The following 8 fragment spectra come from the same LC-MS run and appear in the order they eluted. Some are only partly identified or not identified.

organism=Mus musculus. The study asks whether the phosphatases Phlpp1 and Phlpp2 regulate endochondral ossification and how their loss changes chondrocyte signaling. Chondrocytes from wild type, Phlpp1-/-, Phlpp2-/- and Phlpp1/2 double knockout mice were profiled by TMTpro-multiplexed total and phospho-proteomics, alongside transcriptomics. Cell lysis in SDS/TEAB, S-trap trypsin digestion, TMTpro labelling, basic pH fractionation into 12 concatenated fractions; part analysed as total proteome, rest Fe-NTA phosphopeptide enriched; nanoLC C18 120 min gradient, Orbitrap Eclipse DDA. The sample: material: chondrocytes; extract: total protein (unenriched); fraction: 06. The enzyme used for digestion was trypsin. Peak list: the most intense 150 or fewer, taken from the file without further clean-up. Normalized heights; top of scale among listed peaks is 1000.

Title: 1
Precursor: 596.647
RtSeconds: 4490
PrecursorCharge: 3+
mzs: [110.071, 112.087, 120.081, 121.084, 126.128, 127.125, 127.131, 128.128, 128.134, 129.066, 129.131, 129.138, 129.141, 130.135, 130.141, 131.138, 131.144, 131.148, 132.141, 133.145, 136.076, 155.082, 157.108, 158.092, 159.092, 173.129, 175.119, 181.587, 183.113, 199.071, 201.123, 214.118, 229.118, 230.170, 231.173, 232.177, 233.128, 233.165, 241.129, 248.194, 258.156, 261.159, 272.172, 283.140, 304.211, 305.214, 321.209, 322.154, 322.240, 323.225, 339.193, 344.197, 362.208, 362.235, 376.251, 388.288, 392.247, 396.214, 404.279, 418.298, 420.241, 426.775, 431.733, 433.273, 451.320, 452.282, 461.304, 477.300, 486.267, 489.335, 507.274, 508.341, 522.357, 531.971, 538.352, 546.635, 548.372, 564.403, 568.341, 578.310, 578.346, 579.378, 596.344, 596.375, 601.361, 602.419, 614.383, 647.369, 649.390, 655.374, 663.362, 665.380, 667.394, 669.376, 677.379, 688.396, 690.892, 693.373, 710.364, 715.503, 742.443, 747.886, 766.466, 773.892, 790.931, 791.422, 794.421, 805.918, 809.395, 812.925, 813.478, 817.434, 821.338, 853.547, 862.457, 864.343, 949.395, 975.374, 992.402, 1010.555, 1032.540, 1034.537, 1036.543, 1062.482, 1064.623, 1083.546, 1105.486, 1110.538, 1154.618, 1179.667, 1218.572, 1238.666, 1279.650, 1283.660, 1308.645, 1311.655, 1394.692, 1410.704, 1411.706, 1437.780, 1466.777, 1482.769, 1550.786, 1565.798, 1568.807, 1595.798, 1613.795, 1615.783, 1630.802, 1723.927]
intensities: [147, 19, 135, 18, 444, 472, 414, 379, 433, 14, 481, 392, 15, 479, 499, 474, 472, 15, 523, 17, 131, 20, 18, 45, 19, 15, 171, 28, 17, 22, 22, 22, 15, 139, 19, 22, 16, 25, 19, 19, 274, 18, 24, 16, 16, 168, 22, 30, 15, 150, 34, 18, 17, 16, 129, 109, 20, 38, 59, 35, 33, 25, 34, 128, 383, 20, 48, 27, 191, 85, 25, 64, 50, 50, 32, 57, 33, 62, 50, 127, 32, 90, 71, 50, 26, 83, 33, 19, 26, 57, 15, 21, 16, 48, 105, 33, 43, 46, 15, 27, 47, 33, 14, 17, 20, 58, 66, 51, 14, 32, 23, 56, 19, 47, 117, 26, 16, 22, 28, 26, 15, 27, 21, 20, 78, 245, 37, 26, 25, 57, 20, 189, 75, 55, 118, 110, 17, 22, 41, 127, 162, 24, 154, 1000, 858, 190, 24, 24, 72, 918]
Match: [TMTpro]-ALLIQGSNDVEM[Oxidation]R + a sodium ion in place of a proton (+21.982 Da) (site open), 40%
Explained peaks: reporter (132.141), reporter (130.141), reporter (129.131), reporter (130.135), reporter (131.138), reporter (131.144), reporter (127.125), reporter (126.128), reporter (128.134), reporter (127.131), reporter (129.138), reporter (128.128), y(2)-CH4SO (258.156), y(4)-CH4SO (486.267), b(12)-H2O (1595.798), b(9) (1238.666), y(1) (175.119), tag ion (305.214), b(11) (1466.777), b(1) (376.251), b(2) (489.335), b(3) (602.419), y(1)-NH3 (158.092), y(2) (322.154), b(4) (715.503), immonium R-NH3 (112.087), y(1)-H2O (157.108), reporter (133.145), reporter (129.141), reporter (131.148)

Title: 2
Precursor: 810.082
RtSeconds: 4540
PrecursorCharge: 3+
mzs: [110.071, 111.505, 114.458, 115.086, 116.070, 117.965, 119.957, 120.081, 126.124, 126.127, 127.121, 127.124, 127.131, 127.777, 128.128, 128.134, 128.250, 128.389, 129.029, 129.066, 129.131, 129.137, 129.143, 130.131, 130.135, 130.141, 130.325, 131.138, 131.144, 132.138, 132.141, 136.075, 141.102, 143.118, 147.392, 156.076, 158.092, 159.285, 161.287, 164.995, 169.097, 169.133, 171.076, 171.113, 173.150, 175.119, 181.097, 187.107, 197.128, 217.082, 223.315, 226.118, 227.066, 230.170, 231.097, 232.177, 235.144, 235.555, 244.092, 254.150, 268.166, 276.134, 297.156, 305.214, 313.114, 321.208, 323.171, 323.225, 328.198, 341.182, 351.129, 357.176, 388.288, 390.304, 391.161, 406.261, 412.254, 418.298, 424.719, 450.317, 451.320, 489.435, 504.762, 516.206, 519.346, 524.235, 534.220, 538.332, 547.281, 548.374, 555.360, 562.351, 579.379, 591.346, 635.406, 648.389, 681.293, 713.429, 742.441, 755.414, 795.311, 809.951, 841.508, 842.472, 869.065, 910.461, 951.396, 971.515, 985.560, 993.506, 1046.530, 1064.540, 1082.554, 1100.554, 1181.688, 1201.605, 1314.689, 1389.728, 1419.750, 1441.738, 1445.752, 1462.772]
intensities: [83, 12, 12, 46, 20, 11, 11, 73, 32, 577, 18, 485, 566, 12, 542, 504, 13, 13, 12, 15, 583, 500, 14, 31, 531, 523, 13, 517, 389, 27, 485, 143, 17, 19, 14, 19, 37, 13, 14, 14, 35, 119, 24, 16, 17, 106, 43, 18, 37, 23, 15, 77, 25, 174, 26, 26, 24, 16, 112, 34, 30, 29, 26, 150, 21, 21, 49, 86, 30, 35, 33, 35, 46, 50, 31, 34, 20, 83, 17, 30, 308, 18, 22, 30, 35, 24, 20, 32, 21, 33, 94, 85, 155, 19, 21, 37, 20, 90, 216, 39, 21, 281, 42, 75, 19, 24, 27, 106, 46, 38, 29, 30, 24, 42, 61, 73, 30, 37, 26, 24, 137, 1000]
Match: ESTSFQDVGPQAPVGSVYQK[TMTpro], 90%
Modified residues: a TMTpro tag on K20
Residues whose order the peaks leave open: E1-S2, T3-D7, V8-G9, P10-A12, P13-V14, G15-S16
Explained peaks: reporter (129.131), reporter (126.127), reporter (127.131), reporter (128.128), reporter (130.135), reporter (130.141), reporter (131.138), reporter (128.134), reporter (129.137), reporter (127.124), reporter (132.141), reporter (131.144), y(1) (451.320), y(3) (742.441), y(2) (579.379), tag ion (305.214), immonium Y (136.075), y(2)-NH3 (562.351), immonium F (120.081), y(8) (1181.688), y(6) (985.560), y(4) (841.508), internal PVGS (341.182), internal VGP (254.150), reporter (126.124), reporter (130.131), internal FQD (391.161), internal APV (268.166), b(9) (951.396), reporter (132.138), internal PQA (297.156), b(2) (217.082), b(7) (795.311), b(5)-H2O (534.220), y(8)++ (591.346), reporter (127.121), reporter (129.143)

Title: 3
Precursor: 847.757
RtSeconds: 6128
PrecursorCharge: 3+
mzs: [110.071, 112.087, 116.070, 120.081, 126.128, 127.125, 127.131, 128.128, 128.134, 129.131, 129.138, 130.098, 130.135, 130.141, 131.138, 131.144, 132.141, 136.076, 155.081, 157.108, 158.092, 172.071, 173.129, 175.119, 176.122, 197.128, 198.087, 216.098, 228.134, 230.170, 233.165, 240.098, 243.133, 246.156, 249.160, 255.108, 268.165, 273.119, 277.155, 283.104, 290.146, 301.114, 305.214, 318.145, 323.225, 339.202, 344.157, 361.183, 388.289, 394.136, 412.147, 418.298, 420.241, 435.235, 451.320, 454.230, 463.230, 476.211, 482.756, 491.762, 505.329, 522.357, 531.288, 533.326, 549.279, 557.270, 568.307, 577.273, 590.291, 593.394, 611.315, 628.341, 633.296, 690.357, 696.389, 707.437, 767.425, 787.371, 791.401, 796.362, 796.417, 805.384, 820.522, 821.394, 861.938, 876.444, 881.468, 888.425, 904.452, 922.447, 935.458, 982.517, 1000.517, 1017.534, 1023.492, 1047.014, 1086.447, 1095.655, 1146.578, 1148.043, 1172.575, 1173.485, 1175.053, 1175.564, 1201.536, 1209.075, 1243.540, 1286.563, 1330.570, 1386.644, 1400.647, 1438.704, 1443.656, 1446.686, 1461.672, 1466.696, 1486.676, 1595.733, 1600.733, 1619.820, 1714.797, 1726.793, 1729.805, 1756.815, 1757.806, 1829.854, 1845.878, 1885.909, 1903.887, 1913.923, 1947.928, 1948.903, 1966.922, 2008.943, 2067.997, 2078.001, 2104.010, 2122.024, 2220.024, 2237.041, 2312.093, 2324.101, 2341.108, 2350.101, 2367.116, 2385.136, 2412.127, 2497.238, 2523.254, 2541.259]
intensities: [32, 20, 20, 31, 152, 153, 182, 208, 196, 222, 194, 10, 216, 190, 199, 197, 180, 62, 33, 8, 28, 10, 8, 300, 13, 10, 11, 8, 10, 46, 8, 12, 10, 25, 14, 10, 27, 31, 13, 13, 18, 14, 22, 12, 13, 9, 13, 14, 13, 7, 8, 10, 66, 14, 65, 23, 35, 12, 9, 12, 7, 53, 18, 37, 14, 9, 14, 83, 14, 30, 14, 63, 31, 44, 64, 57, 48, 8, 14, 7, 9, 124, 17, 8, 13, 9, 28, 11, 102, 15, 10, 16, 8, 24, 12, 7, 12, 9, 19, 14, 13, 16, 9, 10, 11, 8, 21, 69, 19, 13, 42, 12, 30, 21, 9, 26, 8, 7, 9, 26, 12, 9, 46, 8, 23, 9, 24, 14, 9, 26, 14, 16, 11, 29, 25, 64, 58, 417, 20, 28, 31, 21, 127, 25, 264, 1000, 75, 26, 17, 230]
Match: not identified

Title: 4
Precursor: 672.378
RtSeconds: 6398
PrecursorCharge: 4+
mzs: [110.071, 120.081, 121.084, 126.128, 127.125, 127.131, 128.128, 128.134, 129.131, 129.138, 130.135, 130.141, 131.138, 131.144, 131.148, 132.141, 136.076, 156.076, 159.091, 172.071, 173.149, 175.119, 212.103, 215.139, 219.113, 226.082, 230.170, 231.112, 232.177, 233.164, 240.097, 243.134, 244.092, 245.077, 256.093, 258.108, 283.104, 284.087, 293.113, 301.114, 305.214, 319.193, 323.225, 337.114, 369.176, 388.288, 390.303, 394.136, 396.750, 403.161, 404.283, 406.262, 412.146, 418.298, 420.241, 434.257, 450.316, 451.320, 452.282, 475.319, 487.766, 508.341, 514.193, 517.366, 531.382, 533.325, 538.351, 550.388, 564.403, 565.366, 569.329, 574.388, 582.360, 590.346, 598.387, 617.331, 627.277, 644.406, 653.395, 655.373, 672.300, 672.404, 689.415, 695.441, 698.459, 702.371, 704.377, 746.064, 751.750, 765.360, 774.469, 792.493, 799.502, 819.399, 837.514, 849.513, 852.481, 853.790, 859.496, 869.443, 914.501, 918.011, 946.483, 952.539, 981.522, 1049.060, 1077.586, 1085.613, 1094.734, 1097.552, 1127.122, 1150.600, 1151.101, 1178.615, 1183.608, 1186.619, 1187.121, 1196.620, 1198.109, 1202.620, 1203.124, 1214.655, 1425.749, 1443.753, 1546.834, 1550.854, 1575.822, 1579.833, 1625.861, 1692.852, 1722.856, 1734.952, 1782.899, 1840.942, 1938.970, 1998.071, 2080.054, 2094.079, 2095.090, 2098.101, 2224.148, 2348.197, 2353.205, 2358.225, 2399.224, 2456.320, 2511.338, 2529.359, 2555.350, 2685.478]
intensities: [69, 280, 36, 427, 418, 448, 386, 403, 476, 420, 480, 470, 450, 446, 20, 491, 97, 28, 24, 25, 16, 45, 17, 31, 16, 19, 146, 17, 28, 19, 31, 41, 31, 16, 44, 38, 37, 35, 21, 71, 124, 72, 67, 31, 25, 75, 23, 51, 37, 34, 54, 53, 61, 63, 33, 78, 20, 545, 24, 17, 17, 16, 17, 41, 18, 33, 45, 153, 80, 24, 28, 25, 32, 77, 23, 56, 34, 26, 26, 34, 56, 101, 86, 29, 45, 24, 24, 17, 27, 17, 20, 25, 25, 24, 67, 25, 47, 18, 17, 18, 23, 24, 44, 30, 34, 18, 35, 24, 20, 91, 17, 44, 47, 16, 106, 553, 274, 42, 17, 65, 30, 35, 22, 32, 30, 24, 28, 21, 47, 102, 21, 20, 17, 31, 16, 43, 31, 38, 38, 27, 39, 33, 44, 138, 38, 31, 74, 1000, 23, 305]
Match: [TMTpro]-EVGVYEALK[TMTpro]DDSWLK[TMTpro] plus a sodium ion in place of a proton (+21.982 Da), site not determined, 90%
Explained peaks: y(1) (451.320), reporter (132.141), reporter (130.135), reporter (129.131), reporter (130.141), reporter (131.138), reporter (127.131), reporter (131.144), reporter (126.128), reporter (129.138), reporter (127.125), reporter (128.134), reporter (128.128), tag ion (305.214), immonium Y (136.076), b(4) (689.415), y(2) (564.403), b(1) (434.257), b(3) (590.346), y(4) (837.514), a(1) (406.262), b(5) (852.481), y(11) (1998.071), y(13)++ (1077.586), b(6) (981.522), b(2) (533.325), y(5) (952.539), y(9)+++ (569.329), y(14)+++ (751.750), y(10)++ (918.011), immonium W (159.091), b(10) (1734.952), reporter (131.148), y(14)++ (1127.122)

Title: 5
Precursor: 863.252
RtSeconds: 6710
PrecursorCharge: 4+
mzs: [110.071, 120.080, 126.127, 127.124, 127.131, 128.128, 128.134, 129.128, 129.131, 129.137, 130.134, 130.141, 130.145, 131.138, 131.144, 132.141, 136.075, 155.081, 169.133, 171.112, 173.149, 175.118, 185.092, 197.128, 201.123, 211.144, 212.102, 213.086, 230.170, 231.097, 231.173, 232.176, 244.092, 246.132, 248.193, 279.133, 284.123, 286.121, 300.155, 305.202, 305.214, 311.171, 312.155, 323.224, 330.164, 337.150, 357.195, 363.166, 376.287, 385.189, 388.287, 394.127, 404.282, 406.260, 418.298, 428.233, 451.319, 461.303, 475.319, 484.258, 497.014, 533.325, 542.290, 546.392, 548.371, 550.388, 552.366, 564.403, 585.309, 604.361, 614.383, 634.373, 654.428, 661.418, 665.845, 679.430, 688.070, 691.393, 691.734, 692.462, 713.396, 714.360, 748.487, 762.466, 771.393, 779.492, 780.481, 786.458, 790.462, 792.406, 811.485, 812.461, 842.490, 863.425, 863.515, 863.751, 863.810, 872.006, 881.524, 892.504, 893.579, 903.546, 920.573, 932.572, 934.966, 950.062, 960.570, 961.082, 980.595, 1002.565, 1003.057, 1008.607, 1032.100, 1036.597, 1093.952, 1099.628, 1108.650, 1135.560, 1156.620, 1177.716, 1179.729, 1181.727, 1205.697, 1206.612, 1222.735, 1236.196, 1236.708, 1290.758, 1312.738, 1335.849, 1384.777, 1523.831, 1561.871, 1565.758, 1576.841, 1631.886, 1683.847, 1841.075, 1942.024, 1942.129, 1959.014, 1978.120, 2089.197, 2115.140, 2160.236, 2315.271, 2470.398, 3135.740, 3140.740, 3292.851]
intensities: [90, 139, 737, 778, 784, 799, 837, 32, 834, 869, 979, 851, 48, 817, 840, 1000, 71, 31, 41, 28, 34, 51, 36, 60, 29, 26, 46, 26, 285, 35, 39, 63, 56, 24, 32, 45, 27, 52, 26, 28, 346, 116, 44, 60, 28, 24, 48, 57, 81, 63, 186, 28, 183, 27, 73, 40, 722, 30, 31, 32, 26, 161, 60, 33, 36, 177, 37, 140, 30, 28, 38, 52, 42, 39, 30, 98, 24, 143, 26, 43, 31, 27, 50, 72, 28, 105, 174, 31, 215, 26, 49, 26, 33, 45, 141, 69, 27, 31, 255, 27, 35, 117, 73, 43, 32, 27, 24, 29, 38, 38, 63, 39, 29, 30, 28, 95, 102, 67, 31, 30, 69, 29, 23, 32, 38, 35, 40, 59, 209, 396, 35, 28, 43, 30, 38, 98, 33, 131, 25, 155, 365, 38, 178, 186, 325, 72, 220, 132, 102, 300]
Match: no reliable match

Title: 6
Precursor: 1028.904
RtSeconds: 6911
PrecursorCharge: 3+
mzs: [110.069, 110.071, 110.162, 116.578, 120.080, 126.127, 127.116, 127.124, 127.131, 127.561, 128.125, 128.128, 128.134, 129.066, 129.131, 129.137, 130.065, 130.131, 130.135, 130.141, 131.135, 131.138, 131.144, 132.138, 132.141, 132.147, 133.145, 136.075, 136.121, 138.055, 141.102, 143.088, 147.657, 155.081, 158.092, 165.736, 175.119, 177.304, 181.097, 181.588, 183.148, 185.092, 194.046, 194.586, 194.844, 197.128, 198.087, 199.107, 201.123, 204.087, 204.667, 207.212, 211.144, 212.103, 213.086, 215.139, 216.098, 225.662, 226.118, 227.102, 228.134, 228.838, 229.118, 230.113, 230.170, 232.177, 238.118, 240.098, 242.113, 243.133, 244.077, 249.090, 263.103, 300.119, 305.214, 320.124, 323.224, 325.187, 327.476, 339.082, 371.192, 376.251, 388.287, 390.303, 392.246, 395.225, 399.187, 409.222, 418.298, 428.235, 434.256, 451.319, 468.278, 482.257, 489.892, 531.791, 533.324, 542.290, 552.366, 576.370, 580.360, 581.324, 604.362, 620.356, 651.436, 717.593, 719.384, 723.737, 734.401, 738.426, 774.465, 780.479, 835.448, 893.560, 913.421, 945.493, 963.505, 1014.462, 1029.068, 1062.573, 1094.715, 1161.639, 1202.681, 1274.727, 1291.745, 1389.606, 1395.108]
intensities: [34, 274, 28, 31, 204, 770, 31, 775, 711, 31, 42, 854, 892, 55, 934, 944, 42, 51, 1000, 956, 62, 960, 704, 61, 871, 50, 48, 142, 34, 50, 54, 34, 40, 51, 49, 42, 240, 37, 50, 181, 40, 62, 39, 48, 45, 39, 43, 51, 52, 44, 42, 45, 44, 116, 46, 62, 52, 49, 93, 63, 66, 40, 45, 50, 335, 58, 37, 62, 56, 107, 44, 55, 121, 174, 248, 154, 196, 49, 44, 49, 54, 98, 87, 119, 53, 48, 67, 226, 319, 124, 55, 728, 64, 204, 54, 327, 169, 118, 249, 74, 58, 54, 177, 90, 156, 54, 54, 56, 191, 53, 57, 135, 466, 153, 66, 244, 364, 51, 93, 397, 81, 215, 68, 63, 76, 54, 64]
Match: [TMTpro]-LN[Deamidated]SNTQVVLLSATM[Oxidation]PSDVLEVTK[TMTpro], 98%
Modified residues: a TMTpro tag on the N-terminus, deamidation on N2, oxidation on M14 and a TMTpro tag on K23
Residues whose order the peaks leave open: L10-M14, P15-V18
Explained peaks: reporter (130.135), reporter (131.138), reporter (130.141), reporter (129.137), reporter (129.131), reporter (128.134), reporter (132.141), reporter (128.128), reporter (127.124), reporter (126.127), y(1) (451.319), reporter (127.131), reporter (131.144), b(5) (835.448), b(7) (1062.573), b(6) (963.505), b(1) (418.298), y(2) (552.366), tag ion (305.214), b(6)-H2O (945.493), b(8) (1161.639), b(4) (734.401), internal PSD (300.119), b(2) (533.324), y(3) (651.436), y(5) (893.560), y(4) (780.479), a(1) (390.303), b(3) (620.356), y(9) (1291.745), internal PSDV (399.187), b(9) (1274.727), reporter (131.135), reporter (132.138), reporter (130.131), reporter (132.147), reporter (133.145), reporter (128.125)

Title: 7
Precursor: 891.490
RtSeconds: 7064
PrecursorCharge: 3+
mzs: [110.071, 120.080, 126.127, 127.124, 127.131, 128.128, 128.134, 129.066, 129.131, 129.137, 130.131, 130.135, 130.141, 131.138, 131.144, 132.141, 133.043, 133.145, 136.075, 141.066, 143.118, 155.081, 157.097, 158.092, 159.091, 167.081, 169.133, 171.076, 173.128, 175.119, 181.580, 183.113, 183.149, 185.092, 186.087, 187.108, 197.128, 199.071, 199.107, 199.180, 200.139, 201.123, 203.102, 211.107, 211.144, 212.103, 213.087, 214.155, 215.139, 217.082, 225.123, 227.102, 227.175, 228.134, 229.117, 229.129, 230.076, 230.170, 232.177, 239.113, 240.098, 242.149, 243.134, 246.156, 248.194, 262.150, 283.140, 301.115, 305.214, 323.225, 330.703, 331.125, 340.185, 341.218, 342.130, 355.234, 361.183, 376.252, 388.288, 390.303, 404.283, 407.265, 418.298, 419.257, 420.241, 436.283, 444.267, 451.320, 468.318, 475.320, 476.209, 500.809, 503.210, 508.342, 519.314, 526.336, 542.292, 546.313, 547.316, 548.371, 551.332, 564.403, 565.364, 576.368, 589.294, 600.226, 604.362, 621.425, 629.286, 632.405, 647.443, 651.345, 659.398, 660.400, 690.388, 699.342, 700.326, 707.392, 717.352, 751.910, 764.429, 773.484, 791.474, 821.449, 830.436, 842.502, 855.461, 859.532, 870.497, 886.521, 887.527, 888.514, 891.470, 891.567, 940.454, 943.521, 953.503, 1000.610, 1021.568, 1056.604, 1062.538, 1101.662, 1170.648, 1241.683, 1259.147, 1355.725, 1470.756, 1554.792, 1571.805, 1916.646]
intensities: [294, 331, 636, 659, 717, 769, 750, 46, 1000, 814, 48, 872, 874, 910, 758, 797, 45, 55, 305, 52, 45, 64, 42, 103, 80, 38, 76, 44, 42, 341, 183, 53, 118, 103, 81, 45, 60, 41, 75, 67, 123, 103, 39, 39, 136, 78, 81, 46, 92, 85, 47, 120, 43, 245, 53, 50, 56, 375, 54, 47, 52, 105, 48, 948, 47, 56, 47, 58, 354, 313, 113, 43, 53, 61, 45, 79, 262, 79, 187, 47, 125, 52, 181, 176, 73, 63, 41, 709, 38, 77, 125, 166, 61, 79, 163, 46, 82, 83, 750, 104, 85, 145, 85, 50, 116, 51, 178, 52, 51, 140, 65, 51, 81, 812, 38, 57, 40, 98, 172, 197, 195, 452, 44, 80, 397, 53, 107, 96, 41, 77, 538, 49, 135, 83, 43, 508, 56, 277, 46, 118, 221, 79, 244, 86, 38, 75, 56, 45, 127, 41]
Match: [TMTpro]-NQILNLTTDNANILLQIDN[Deamidated]AR, 99%
Modified residues: a TMTpro tag on the N-terminus and deamidation on N19
Residues whose order the peaks leave open: none
Explained peaks: reporter (129.131), y(2) (246.156), reporter (131.138), reporter (130.141), reporter (130.135), reporter (129.137), b(3) (660.400), reporter (132.141), reporter (128.128), reporter (131.144), reporter (128.134), b(2) (547.316), reporter (127.131), reporter (127.124), reporter (126.127), b(5) (887.527), y(8) (943.521), b(4) (773.484), y(7) (830.436), tag ion (305.214), y(1) (175.119), b(6) (1000.610), y(3) (361.183), internal LN (228.134), y(10) (1170.648), b(1) (419.257), y(6) (717.352), a(3) (632.405), y(14) (1571.805), y(4) (476.209), internal LN-CO (200.139), y(9) (1056.604), y(5) (589.294), internal QI (242.149), internal ID-CO (201.123), internal TT-H2O (185.092), y(1)-NH3 (158.092), a(5) (859.532), internal LT (215.139), y(11) (1241.683), internal TD (217.082), internal NA (186.087), internal QIL (355.234), b(7) (1101.662), y(12) (1355.725), internal IL-CO (199.180), internal ILN (341.218), internal LT-H2O (197.128), internal DNA (301.115), y(6)-H2O (699.342), y(13) (1470.756), internal DN (230.076), reporter (133.145), internal ID (229.117), y(2)-NH3 (229.129), reporter (130.131), internal QI-CO (214.155), internal IL (227.175), internal TDN (331.125), b(5)-NH3 (870.497), internal TD-H2O (199.071), y(6)-NH3 (700.326), internal TT (203.102), internal ILLQ (468.318)

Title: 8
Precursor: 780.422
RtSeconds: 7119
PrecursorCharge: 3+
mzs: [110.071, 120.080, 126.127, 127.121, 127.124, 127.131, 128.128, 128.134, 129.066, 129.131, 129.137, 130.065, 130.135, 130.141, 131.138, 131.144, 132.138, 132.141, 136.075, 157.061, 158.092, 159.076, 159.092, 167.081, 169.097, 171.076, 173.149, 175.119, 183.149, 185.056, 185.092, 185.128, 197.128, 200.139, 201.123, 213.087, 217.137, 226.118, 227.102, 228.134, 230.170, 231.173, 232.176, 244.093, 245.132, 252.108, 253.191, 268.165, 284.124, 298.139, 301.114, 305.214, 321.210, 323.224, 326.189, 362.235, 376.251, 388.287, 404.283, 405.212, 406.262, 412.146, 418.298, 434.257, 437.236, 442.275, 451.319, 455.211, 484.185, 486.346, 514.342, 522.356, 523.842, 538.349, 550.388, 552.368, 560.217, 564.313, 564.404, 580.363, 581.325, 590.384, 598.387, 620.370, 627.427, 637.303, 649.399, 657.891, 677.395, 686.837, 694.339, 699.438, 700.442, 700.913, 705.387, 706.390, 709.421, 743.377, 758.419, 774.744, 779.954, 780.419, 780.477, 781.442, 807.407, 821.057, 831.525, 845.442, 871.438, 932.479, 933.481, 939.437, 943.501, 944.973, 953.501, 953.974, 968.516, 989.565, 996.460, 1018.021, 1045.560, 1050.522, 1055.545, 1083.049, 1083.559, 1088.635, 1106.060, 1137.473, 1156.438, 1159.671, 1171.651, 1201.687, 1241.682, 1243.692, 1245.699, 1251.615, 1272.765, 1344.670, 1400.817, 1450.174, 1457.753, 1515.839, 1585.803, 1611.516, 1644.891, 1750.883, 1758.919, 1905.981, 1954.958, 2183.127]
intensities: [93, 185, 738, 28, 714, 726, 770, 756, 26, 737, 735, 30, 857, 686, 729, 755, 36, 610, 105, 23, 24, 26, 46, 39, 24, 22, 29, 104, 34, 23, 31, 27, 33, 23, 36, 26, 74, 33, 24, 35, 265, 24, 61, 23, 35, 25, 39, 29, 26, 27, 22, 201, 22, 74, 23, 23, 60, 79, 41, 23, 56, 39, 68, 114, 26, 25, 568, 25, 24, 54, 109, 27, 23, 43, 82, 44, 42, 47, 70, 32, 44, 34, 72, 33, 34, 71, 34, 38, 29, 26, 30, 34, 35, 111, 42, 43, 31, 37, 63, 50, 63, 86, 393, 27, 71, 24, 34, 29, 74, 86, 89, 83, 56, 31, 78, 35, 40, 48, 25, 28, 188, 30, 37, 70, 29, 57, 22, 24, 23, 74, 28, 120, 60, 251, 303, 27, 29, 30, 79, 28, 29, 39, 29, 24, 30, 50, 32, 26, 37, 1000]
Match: no reliable match